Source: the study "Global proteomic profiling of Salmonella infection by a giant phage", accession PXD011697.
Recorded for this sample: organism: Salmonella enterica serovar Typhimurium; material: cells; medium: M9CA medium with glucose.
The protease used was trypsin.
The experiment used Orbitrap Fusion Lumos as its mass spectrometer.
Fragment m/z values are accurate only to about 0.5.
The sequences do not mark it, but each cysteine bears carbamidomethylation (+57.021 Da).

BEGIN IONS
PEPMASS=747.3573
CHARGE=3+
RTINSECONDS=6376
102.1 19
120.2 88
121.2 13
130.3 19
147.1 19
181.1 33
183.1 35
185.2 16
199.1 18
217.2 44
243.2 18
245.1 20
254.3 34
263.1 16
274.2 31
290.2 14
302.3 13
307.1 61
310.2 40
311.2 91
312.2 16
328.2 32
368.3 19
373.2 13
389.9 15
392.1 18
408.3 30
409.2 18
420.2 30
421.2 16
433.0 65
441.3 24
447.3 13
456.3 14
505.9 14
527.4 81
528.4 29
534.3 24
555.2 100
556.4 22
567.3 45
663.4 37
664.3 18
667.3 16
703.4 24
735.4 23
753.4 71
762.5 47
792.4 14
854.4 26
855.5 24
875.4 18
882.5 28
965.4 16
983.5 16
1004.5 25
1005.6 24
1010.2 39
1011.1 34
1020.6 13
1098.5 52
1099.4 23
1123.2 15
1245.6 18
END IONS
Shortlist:
#1 [Delta:H(2)C(2)]-VGAGPFPTELFDETGEFLCK	90%
Precursor error: -0.3 ppm
Explained intensity: 48%
Bond coverage: 14 of 19
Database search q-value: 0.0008
Order not shown by the fragments: V1-G2, P7-E9, T14-E16
Peak assignments: 147.1 y1 | 307.1 y2 | 420.2 y3 | 567.3 y4 | 854.4 y7 | 983.5 y8 | 1098.5 y9 | 1245.6 y10 | 183.1 b2 | 254.3 b3 | 311.2 b4 | 408.3 b5 | 555.2 b6 | 882.5 b9 | 290.2 y2-NH3 | 1020.6 y18-H2O++ | 527.4 a6 | 753.4 y6 or b8 | 965.4 y16++ or y8-H2O | 120.2 F immonium | 556.4 b6 iso1 | 1099.4 y9 iso1